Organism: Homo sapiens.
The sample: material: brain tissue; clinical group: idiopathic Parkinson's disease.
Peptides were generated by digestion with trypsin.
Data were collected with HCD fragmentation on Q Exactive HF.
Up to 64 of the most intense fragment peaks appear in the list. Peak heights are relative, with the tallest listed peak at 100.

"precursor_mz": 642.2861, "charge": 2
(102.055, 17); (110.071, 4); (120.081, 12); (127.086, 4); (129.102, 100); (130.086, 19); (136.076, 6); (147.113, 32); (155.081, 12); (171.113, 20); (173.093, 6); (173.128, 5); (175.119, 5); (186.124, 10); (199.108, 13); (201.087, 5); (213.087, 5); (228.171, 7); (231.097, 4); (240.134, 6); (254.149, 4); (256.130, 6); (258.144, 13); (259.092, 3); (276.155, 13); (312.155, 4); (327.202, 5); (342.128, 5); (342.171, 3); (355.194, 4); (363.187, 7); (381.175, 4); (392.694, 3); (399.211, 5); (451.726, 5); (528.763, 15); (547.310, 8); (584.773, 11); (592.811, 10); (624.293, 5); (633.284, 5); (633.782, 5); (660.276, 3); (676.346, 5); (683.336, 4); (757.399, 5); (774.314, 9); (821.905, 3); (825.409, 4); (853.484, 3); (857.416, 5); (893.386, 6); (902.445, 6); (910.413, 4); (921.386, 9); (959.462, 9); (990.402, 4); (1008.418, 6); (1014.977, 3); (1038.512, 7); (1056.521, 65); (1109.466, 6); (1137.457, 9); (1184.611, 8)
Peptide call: DRN(+0.98)SWGGFSEK
Conf.: probable, 95%
Other possibilities: n/a
Elemental formula: C55H78N16O20 | Theoretical neutral mass: 1282.5578 Da | Backbone bonds with an ion: 6 of 10 | Protein match: Atlastin-1 (ATL1, Q8WXF7) | Position in protein: 7-17 | Taxon: Homo sapiens | Precursor neutral mass: 1282.558 Da
Fragment annotation: 147.113: y1; 276.155: y2; 363.187: y3; 624.293: y6; 584.773: y10²⁺; 660.276: b5; 774.314: b7; 921.386: b8; 1008.418: b9; 1137.457: b10; 129.102: y1-H2O; 130.086: y1-NH3; 258.144: y2-H2O; 990.402: b9-H2O; 893.386: a8; 1109.466: a10; 633.284: prec-H2O²⁺; 102.055: E immonium; 120.081: F immonium; 633.782: prec-H2O²⁺ 13C